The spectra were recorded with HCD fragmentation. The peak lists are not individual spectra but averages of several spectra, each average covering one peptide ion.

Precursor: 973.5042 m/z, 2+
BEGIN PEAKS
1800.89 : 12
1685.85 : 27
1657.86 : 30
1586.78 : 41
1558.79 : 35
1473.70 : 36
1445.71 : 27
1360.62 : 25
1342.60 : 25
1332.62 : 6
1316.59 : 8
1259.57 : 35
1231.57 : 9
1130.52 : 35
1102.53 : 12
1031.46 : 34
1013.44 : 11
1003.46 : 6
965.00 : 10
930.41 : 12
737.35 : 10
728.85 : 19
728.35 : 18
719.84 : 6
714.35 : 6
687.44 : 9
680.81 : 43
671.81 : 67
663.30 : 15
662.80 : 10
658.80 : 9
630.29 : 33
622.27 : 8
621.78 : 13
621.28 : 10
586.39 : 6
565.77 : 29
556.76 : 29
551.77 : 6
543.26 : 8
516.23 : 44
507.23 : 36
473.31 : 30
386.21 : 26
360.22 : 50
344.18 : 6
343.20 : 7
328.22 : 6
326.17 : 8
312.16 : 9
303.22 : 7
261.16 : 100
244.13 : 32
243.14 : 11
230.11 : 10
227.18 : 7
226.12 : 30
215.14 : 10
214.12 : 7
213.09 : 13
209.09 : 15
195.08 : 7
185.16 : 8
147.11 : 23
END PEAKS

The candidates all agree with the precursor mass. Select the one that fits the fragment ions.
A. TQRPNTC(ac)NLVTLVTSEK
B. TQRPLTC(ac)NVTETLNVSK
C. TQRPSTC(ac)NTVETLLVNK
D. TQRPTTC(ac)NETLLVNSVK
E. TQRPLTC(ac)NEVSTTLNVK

Option C: TQRPSTC(ac)NTVETLLVNK.

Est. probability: 0.99
Assigned peaks:
261.16,y2
671.81,b12-H2O^2
360.22,y3
516.23,b9^2
680.81,b12^2
1586.78,b14
1473.70,b13
507.23,b9-H2O^2
1130.52,b10
1558.79,a14
1259.57,b11
1031.46,b9
630.29,b11^2
244.13,y2-NH3
1657.86,a15
473.31,y4
565.77,b10^2
556.76,b10-H2O^2
1445.71,a13
1685.85,b15
386.21,b3
1342.60,b12-H2O
1360.62,b12
147.11,y1
728.85,b13-H2O^2 13C
728.35,b13-H2O^2
213.09,b2-NH3
621.78,b11-NH3^2
930.41,b8
1102.53,a10
1013.44,b9-H2O
243.14,y2-H2O
621.28,b11-H2O^2
215.14,internal TL
965.00,p-NH3^2
230.11,b2
737.35,b13^2
1231.57,a11
687.44,y6
326.17,internal ETL-H2O
622.27,b11-NH3^2 13C
214.12,internal VN
343.20,y3-NH3
227.18,internal LL
586.39,y5
1003.46,a9
1332.62,a12
328.22,internal TLL
344.18,internal ETL